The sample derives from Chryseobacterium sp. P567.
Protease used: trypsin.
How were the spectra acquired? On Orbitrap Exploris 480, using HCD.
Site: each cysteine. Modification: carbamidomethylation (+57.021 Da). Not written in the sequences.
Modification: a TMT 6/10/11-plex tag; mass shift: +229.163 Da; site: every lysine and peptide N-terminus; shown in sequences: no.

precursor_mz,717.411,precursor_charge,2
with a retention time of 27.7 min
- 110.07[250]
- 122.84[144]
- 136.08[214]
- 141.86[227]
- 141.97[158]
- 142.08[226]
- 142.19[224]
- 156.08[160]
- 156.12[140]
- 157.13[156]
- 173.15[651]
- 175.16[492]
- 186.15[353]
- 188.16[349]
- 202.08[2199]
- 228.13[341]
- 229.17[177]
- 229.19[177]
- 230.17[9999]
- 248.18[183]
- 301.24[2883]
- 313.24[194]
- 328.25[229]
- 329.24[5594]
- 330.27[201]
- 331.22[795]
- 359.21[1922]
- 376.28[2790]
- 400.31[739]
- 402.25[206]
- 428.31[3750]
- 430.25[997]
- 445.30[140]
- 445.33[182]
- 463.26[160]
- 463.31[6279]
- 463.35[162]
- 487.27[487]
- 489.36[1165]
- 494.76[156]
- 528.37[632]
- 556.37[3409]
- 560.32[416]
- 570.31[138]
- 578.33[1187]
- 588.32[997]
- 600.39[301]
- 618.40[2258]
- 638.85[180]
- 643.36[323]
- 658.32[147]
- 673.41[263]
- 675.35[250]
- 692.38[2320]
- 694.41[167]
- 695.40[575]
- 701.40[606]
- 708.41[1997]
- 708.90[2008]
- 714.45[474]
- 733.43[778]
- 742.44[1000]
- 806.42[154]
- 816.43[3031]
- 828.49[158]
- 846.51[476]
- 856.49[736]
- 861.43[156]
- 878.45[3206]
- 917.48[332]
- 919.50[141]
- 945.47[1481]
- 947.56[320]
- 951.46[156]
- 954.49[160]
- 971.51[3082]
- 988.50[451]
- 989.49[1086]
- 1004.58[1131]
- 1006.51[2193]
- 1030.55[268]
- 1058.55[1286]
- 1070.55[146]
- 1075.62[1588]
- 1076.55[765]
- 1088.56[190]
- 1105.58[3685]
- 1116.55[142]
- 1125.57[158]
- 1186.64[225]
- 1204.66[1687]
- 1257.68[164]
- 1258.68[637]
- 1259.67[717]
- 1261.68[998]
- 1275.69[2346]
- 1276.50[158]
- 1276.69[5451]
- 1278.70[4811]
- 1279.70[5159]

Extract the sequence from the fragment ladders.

Since the precursor at m/z 717.411 has charge 2+, its neutral mass is 1432.807 Da.

The y-ion series, read from the C-terminus, with a start of 19.018 (water plus a proton):
y1 376.28: +357.26 = K(+229.16)
y2 489.36: +113.08 = L/I
y3 618.40: +129.04 = E
y4 733.43: +115.03 = D
y5 846.51: +113.08 = L/I
y6 947.56: +101.05 = T
y7 1004.58: +57.02 = G
y8 1075.62: +71.04 = A
Remaining mass between the last y ion and MH+: 358.19 = E with the terminal +229.16

Beginning at a proton (1.007), read the b ions from the N-terminus:
b1 359.21: +358.20 = E with the terminal +229.16
b2 430.25: +71.04 = A
b3 487.27: +57.02 = G
b4 588.32: +101.05 = T
b5 701.40: +113.08 = L/I
b6 816.43: +115.03 = D
b7 945.47: +129.04 = E
b8 1058.55: +113.08 = L/I
Beyond the last b ion, up to the whole peptide (MH+, less water): 357.25 = K(+229.16)

Peptide: EAGTLDELK | calculated mass: 1432.818 Da. Caveat: nothing in these steps tells L from I.

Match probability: 90%
Interpreted peaks: tag ion at 230.17, a1 at 331.22, b1 at 359.21, y1 at 376.28, a2 at 402.25, b2 at 430.25, b3 at 487.27, y2 at 489.36, a4 at 560.32, b4-H2O at 570.31, b4 at 588.32, y3-H2O at 600.39, y3 at 618.40, a5 at 673.41, b5 at 701.40, prec-H2O^2 at 708.41, prec-NH3^2 at 708.90, y4 at 733.43, b6 at 816.43, y5 at 846.51, a7 at 917.48, b7 at 945.47, y6 at 947.56, y7 at 1004.58, a8 at 1030.55, b8 at 1058.55, y8 at 1075.62